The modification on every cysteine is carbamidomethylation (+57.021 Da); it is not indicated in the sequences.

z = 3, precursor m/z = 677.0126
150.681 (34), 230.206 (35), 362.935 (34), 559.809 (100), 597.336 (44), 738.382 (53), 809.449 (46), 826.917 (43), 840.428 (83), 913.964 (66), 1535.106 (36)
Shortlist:
1. TTFGFELDLRPYVERW | probable
Calculated monoisotopic mass: 2028.0105 Da | Precursor error: +2.7 ppm | Cleavages seen: 4 of 15 | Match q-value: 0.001 | From protein: Oxidoreductase (ASPBRDRAFT_202264, A0A1L9UZY0) | Protein positions: 230-245 | Species: Aspergillus brasiliensis | Order taken from the database: G4-F5, E6-D8, L9-W16
Assigned peaks:
y8²⁺: 559.809
y13²⁺: 840.428
y14²⁺: 913.964
y11²⁺: 738.382

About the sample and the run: Origin (species): Aspergillus brasiliensis CBS 101740. Recorded for this sample: strain: CBS 101740; material: conidia; treatment: pulsed light; dose: 1.24 J/cm2. enzyme=trypsin. Instrument = Q Exactive HF.